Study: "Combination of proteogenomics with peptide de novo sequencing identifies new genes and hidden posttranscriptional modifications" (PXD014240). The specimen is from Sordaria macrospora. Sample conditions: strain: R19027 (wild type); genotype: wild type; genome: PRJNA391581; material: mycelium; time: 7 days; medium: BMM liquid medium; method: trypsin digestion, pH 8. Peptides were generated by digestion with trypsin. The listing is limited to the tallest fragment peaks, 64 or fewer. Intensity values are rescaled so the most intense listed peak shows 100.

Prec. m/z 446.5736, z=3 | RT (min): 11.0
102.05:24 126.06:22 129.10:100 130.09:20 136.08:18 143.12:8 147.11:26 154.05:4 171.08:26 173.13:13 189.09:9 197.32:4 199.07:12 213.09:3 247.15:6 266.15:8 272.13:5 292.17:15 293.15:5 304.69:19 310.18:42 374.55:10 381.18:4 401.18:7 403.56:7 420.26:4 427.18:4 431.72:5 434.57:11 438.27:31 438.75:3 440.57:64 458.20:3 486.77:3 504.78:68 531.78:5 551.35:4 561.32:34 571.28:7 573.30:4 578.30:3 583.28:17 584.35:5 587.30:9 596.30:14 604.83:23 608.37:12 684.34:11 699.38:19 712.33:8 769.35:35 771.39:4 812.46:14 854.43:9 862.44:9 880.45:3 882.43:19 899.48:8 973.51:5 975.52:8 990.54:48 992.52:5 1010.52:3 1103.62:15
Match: ESLDREGIKYK [secure]
PTMs: none
Monoisotopic mass: 1336.6987 Da
Explained intensity: 75%
Backbone bonds with an ion: 8 of 10
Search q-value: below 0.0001
Protein: hydroxyacid-oxoacid transhydrogenase (SMACR_00662, A0A8S8ZY61)
Residues: 180-190
Precursor neutral mass: 1336.699 Da
Order taken from the database: D4-E6
Peak labels: a1 (102.05); y1-H2O (129.10); y1-NH3 (130.09); imm. Y (136.08); y1 (147.11); a2 (189.09); b2-H2O (199.07); internal-DR (272.13); y2-H2O (292.17); y2-NH3 (293.15); y5^2+ (304.69); y2 (310.18); y9^3+ (374.55); internal-DRE (401.18); y10^3+ (403.56); b4-H2O (427.18); y3 (438.27); y7-NH3^2+ (438.75); prec-H2O^3+ (440.57); internal-DREG (458.20); y8^2+ (504.78); y4 (551.35); y9^2+ (561.32); b5-H2O (583.28); b10-H2O^2+ (587.30); b10^2+ (596.30); y10^2+ (604.83); y5 (608.37); b6-H2O (712.33); b7-H2O (769.35); b8-H2O (882.43); y8-H2O (990.54); b9-H2O (1010.52); y9-H2O (1103.62)